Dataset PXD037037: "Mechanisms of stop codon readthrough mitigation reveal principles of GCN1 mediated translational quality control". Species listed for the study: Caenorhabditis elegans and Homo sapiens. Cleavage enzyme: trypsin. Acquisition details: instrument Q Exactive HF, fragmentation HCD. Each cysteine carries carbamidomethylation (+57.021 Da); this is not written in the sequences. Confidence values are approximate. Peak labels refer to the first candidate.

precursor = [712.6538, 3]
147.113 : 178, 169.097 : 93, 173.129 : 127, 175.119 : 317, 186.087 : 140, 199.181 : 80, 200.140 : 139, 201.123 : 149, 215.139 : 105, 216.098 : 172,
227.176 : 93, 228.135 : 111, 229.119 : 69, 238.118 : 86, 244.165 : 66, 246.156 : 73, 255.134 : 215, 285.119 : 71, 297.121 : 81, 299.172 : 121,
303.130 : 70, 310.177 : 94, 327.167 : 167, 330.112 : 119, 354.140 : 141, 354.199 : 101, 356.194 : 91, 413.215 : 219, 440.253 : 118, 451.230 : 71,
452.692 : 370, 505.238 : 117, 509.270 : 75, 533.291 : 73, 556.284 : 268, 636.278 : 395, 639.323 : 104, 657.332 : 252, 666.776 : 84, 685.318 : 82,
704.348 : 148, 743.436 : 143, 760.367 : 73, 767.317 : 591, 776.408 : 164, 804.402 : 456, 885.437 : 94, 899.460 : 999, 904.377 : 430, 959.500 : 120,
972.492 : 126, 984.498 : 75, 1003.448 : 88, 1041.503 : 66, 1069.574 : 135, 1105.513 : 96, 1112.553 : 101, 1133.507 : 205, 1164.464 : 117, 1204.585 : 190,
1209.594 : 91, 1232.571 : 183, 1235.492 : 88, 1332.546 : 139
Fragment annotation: none
Peptide call: unidentified
Neutral mass: 2134.940 Da